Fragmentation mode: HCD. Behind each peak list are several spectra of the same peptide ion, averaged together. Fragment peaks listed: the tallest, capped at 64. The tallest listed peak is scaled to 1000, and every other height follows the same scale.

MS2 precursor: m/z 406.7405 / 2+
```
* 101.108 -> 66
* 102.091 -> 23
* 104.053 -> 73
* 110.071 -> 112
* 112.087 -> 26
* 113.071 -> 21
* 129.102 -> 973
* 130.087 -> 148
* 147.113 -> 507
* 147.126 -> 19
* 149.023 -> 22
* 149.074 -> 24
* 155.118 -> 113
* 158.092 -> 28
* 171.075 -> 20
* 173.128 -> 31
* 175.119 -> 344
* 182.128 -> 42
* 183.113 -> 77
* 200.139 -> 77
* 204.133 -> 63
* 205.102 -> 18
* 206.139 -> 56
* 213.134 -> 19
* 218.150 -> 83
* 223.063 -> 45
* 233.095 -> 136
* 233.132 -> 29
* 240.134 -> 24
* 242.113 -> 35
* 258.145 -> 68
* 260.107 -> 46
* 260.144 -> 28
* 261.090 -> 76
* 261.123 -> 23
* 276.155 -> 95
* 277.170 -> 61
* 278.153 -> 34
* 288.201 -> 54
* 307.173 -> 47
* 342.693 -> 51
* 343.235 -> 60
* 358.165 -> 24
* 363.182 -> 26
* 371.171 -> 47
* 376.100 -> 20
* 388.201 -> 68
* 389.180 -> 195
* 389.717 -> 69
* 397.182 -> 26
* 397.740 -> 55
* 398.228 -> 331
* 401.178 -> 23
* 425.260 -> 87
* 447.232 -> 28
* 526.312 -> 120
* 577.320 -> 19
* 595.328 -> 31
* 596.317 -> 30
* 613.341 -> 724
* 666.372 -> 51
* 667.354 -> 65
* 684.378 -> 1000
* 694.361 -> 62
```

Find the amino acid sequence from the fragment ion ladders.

Precursor: m/z 406.7405; charge: 2+; neutral mass: 811.466 Da.

From the C-terminus, the y series, with water plus one proton (19.018) as its origin:
y1 175.119: +156.101 = R
y2 288.201: +113.082 = L/I
y3 425.260: +137.059 = H
y4 526.312: +101.052 = T
y5 613.341: +87.029 = S
y6 684.378: +71.037 = A
From: last y ion; to: whole peptide (MH+); difference: 128.10 = K

The matching peptide is KASTHLR; 811.466 Da is its calculated mass. The mass differences alone cannot distinguish L from I.

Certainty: 99%
Labelled peaks: 175.119 y1 +R | 288.201 y2 +L | 425.260 y3 +H | 526.312 y4 +T | 613.341 y5 +S | 307.173 y5++ | 684.378 y6 +A | 342.693 y6++ | 200.139 b2 +KA | 158.092 y1-NH3 | 595.328 y5-H2O | 596.317 y5-NH3 | 666.372 y6-H2O | 667.354 y6-NH3 | 182.128 b2-H2O | 183.113 b2-NH3 | 101.108 a1 | 398.228 precursor-NH3++ | 397.182 internal ASTH | 110.071 immonium H | 112.087 immonium R-NH3